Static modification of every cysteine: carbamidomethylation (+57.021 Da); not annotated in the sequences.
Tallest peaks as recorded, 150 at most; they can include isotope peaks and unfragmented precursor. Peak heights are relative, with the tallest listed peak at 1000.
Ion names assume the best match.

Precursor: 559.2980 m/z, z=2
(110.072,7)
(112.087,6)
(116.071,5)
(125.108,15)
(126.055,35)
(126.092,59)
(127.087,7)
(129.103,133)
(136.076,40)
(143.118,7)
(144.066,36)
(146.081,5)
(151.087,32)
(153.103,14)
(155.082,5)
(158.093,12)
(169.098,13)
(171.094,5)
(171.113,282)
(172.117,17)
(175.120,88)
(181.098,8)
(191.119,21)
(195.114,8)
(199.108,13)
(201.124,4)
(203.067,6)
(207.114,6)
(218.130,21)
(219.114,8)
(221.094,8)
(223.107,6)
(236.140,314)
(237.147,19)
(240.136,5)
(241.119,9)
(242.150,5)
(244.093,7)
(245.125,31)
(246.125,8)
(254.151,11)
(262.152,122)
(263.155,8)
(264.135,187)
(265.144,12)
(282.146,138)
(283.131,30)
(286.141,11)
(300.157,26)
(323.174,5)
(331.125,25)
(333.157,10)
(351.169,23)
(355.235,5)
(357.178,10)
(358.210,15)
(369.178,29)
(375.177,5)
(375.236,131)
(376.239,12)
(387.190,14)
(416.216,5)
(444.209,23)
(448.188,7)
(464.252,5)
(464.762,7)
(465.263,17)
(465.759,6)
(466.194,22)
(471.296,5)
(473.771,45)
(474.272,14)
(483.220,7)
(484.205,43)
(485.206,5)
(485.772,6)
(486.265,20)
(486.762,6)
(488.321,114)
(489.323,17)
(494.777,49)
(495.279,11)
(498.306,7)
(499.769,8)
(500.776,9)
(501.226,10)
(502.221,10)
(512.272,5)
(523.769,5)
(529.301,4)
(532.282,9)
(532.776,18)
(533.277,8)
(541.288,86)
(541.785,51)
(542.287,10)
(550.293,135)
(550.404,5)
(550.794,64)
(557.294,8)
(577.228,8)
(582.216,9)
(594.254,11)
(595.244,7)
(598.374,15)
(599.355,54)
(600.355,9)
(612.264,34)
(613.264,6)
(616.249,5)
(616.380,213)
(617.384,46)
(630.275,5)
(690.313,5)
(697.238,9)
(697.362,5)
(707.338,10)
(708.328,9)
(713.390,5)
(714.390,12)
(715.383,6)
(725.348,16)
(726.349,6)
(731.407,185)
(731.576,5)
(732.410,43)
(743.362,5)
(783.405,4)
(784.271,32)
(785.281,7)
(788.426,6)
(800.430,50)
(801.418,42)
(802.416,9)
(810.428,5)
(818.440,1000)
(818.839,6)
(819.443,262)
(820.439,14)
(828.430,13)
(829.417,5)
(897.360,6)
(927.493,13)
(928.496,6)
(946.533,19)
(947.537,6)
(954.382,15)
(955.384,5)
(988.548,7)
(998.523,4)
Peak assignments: 175.120 (y1 +R); 262.152 (y2 +S); 375.236 (y3 +L); 488.321 (y4 +L); 616.380 (y5 +Q); 731.407 (y6 +D); 818.440 (y7 +S); 946.533 (y8 +K); 473.771 (y8 2+); 300.157 (b2 +(+42.01)-EK); 387.190 (b3 +S); 502.221 (b4 +D); 630.275 (b5 +Q); 743.362 (b6 +L); 158.093 (y1-NH3); 245.125 (y2-NH3); 358.210 (y3-NH3); 471.296 (y4-NH3); 598.374 (y5-H2O); 599.355 (y5-NH3); 713.390 (y6-H2O); 800.430 (y7-H2O); 801.418 (y7-NH3); 464.762 (y8-H2O 2+); 465.263 (y8-NH3 2+); 282.146 (b2-H2O); 283.131 (b2-NH3); 369.178 (b3-H2O); 484.205 (b4-H2O); 612.264 (b5-H2O); 725.348 (b6-H2O); 144.066 (a1); 550.293 (prec-H2O 2+); 201.124 (int LS); 203.067 (int SD); 242.150 (int QL); 244.093 (int DQ); 331.125 (int SDQ); 355.235 (int QLL); 357.178 (int DQL); 444.209 (int SDQL); 112.087 (imm. R-NH3); 263.155 (y2 M+1); 376.239 (y3 M+1); 474.272 (y8 2+ M+1); 485.206 (b4-H2O M+1); 489.323 (y4 M+1); 550.794 (prec-H2O 2+ M+1); 600.355 (y5-NH3 M+1); 613.264 (b5-H2O M+1); 617.384 (y5 M+1); 726.349 (b6-H2O M+1); 732.410 (y6 M+1); 802.416 (y7-NH3 M+1); 819.443 (y7 M+1); 820.439 (y7 M+2); 947.537 (y8 M+1)
Leading candidate: (+42.01)-EKSDQLLSR - probable, 90%
PTMs: acetylation on the N-terminus
Elemental formula: C46H80N14O18
Calculated monoisotopic mass: 1116.5775 Da
Error: +3.5 ppm
Explained intensity: 62%
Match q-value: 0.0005
From protein: Laminin subunit gamma-2 (LAMC2, Q13753)
Residues: 918-926
Taxon: Homo sapiens
Precursor neutral mass: 1116.581 Da
Residues whose order the peaks leave open: none

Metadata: The biological material was derived from Homo sapiens. Experimental condition: material: integrin adhesion complexes from keratinocytes; time: 72 h culture; extract: DTBP-crosslinked integrin adhesion complex isolation, in-gel trypsin digestion. Protease used: trypsin. Spectra were acquired on Q Exactive HF.